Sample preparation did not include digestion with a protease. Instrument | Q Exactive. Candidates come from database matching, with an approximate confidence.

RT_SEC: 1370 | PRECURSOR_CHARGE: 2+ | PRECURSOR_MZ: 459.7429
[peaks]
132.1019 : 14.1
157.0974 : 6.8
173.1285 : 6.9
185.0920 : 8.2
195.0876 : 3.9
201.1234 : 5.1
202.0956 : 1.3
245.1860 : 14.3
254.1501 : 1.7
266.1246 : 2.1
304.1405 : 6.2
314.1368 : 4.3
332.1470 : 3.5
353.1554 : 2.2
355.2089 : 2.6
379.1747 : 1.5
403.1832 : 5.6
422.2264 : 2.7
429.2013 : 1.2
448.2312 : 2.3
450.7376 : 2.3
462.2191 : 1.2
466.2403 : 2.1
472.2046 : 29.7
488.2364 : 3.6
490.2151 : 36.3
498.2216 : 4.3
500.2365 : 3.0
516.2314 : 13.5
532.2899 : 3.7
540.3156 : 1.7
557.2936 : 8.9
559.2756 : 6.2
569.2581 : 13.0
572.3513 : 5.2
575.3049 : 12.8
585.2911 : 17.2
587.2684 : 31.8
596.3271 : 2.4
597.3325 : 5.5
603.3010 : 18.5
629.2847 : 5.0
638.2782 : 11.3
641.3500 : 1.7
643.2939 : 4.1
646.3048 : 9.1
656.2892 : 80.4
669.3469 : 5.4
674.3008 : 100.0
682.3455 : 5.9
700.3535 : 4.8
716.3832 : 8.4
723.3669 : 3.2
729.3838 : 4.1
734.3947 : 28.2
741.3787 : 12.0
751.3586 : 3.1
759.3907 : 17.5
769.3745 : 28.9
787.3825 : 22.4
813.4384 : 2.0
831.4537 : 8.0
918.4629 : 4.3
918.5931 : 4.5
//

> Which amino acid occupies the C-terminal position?
The residue is leucine or isoleucine (L/I).

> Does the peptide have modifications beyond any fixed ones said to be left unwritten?
No, there is none to report.

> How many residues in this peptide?
Residue count: 9.

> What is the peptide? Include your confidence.
SPHGHASLL
How sure: 99%

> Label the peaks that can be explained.
y(1) at 132.1019; y(2) at 245.1860; y(5) at 540.3156; y(6) at 597.3325; y(7) at 734.3947; y(8) at 831.4537; b(2) at 185.0920; b(4) at 379.1747; b(5) at 516.2314; b(6) at 587.2684; b(7) at 674.3008; b(8) at 787.3825; y(7)-H2O at 716.3832; y(8)-H2O at 813.4384; b(3)-H2O at 304.1405; b(5)-H2O at 498.2216; b(6)-H2O at 569.2581; b(7)-H2O at 656.2892; b(8)-H2O at 769.3745; a(2) at 157.0974; a(5) at 488.2364; a(6) at 559.2756; a(7) at 646.3048; a(8) at 759.3907; precursor-H2O++ at 450.7376; int(SL-CO) at 173.1285; int(HG) at 195.0876; int(SL) at 201.1234; int(GHA) at 266.1246; int(HGH) at 332.1470; int(GHAS) at 353.1554; int(HGHA) at 403.1832; int(PHGH) at 429.2013; int(PHGHA) at 500.2365